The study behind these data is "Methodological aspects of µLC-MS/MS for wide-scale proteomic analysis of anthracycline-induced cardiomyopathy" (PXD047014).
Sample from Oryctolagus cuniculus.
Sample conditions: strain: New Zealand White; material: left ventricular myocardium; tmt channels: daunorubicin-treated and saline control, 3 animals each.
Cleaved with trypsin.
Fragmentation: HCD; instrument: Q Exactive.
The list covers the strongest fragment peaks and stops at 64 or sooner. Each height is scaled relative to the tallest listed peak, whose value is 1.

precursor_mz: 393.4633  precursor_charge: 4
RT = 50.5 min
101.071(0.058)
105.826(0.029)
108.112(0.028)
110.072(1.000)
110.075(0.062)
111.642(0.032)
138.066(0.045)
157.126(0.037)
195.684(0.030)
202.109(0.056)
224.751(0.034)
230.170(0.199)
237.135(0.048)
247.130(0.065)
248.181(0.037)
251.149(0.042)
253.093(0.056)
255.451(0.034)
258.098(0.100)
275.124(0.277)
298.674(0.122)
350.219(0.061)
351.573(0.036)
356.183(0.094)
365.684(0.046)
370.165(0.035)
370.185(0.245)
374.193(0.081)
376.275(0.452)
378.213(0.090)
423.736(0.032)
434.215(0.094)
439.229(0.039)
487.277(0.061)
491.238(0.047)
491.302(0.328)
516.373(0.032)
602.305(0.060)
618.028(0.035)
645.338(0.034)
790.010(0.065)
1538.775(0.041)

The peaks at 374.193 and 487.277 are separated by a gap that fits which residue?
Observed 113.084, residue mass 113.084, matched to leucine or isoleucine (L/I).

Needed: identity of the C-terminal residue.
Residue: lysine (K).

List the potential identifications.
HHVLHDQNVDK(+229.16)
Assignment confidence: 0.99

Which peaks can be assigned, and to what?
101.07: Imm-Q | 110.07: Imm-H | 138.07: b2++ | 230.17: cleaved tag | 237.14: int(HV) | 251.15: int(LH) | 253.09: int(HD) | 275.12: b2 | 350.22: int(HVL) | 356.18: b3-H2O | 370.19: b6++ | 374.19: b3 | 376.28: y1 | 434.22: b7++ | 487.28: b4 | 491.24: b8++ | 491.30: y2

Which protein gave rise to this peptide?
2-oxoglutarate dehydrogenase complex component E1 (OGDH, G1SHI9), residues 681 to 691.

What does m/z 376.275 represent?
Ion: y1. m/z: 376.275. Corresponds to the last residue (K), charge 1+.

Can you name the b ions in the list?
b2, b3, b4, b6, b7 and b8.